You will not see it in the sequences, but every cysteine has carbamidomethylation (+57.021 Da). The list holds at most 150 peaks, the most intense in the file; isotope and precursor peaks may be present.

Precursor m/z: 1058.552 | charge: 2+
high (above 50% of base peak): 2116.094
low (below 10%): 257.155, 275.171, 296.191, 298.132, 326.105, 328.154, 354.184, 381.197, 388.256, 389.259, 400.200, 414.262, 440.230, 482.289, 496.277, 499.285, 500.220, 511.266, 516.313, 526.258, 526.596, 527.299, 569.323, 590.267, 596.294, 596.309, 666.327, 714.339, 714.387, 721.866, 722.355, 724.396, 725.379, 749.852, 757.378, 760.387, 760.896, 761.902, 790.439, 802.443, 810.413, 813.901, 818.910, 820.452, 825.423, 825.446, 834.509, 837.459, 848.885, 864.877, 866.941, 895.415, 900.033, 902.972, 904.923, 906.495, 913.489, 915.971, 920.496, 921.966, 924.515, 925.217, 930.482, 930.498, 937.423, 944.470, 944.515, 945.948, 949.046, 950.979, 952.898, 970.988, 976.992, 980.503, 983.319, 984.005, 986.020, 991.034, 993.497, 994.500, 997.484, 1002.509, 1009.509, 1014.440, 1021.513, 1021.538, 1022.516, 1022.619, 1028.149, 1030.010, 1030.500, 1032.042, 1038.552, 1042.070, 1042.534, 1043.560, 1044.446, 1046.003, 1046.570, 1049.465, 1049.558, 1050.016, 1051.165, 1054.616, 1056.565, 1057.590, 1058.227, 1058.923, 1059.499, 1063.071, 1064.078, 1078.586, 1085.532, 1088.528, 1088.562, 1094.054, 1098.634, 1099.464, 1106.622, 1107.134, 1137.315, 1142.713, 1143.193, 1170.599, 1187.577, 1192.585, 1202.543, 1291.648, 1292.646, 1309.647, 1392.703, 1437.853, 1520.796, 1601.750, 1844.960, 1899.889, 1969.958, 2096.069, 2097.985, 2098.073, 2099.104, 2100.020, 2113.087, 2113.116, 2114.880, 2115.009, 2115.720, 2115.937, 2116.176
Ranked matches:
1. VGNPLDKTVMMGAQASQIQK (prob. 60%)
Measured neutral mass: 2115.089 Da
Annotation: [(275.17, "y2"), (388.26, "y3"), (499.29, "y4-NH3"), (516.31, "y4"), (596.31, "b6"), (721.87, "b14^2+"), (724.40, "b7"), (757.38, "b15^2+"), (802.44, "y7"), (825.45, "b8"), (906.50, "b9-H2O"), (913.49, "y9-NH3"), (924.52, "b9"), (930.50, "y9"), (976.99, "b19-NH3^2+"), (980.50, "y18^2+"), (1049.56, "precursor-H2O^2+"), (1050.02, "precursor-NH3^2+"), (1192.59, "y11"), (1291.65, "y12"), (1292.65, "y12 isotope"), (1392.70, "y13"), (1520.80, "y14"), (1969.96, "b19"), (2116.09, "precursor")]

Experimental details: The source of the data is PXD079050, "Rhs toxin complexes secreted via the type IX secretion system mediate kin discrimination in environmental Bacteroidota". The sample is from Chryseobacterium nematophagum. Sample conditions: material: culture supernatant (secreted proteins); time: overnight culture; extract: TCA precipitation. Enzyme used for proteolysis: trypsin. The instrument used was timsTOF HT.